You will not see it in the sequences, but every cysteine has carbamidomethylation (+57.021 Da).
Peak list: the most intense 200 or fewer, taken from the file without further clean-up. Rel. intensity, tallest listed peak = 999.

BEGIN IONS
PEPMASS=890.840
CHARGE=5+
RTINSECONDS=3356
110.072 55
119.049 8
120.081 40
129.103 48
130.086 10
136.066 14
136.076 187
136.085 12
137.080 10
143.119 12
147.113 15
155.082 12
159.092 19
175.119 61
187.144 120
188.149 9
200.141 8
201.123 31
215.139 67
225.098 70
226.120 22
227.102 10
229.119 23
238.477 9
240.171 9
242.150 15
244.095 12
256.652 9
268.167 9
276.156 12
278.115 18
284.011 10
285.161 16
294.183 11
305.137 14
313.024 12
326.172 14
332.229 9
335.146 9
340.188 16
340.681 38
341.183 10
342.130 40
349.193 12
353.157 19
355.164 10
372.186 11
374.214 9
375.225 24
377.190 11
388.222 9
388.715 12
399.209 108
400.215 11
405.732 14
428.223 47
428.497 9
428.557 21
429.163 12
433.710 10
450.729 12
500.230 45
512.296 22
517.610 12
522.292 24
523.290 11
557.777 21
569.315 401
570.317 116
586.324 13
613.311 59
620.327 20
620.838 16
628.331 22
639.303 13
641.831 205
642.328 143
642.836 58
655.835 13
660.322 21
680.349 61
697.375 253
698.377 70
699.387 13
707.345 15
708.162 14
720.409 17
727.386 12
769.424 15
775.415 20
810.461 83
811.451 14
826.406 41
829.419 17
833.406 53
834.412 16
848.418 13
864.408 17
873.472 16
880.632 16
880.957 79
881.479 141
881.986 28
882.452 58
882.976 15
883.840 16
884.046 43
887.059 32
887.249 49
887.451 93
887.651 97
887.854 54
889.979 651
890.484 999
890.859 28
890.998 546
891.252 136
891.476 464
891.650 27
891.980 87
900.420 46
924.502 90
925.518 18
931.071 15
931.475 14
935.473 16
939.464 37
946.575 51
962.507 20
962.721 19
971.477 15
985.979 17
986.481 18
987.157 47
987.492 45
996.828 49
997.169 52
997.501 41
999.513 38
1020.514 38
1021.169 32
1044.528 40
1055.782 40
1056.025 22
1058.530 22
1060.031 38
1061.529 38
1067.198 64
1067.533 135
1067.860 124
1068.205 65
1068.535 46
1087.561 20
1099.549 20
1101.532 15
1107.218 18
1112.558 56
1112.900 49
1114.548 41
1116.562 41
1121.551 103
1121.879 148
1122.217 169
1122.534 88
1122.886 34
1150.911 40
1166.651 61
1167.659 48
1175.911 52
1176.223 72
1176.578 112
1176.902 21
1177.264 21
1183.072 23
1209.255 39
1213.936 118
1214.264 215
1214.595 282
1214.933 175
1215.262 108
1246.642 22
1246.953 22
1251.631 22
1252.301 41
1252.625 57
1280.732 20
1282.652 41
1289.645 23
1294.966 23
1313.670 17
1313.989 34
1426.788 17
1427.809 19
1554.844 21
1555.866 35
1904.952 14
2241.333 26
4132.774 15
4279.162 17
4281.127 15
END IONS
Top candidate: TIENKQDAVDYLTWTFLYRRMTQNPN(+0.98)YYNLQGISHR, probability 25% or TIENKQDAVDYLTWTFLYRRMTQN(+0.98)PNYYNLQGISHR, probability 25% or TIENKQDAVDYLTWTFLYRRMTQ(+0.98)NPNYYNLQGISHR, probability 20% or TIENKQDAVDYLTWTFLYRRMTQNPNYYNLQGISHR selected as M+1, probability 15%
Taxon: Homo sapiens; Measured neutral mass: 4449.164 Da
Peak identities (best match):
175.119 → y1+
399.209 → y3+
512.296 → y4+
256.652 → y4++
569.315 → y5+
285.161 → y5++
697.375 → y6+
349.193 → y6++
810.461 → y7+
405.732 → y7++
924.502 → y8+
1087.561 → y9+
987.157 → y23+++
1058.530 → y25+++
215.139 → b2+
586.324 → b5+
829.419 → b7+
450.729 → b8++
999.513 → b9+
1114.548 → b10+
557.777 → b10++
639.303 → b11++
1101.532 → b18++
882.452 → b21+++
996.828 → b24+++
1176.223 → b28+++
276.156 → y5-H2O++
680.349 → y6-NH3+
340.188 → y6-H2O++
340.681 → y6-NH3++
326.172 → b3-H2O+
187.144 → a2+
887.249 → precursor-H2O^5
201.123 → int(IS)
225.098 → int(SH)
242.150 → int(LQ)
244.095 → int(EN)
278.115 → int(YN)
372.186 → int(ENK)
110.072 → imm. H
120.081 → imm. F
136.076 → imm. Y
159.092 → imm. W
137.080 → imm. Y isotope
188.149 → a2+ isotope
341.183 → y6-NH3++ isotope
400.215 → y3+ isotope
570.317 → y5+ isotope
698.377 → y6+ isotope
887.451 → precursor-H2O^5 isotope
887.651 → precursor-H2O^5 2nd isotope
887.854 → precursor-H2O^5 3rd isotope
987.492 → y23+++ isotope
997.169 → b24+++ isotope
997.501 → b24+++ 2nd isotope

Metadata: Sample origin: Homo sapiens. Enzyme used for proteolysis: trypsin. Fragmentation type: HCD.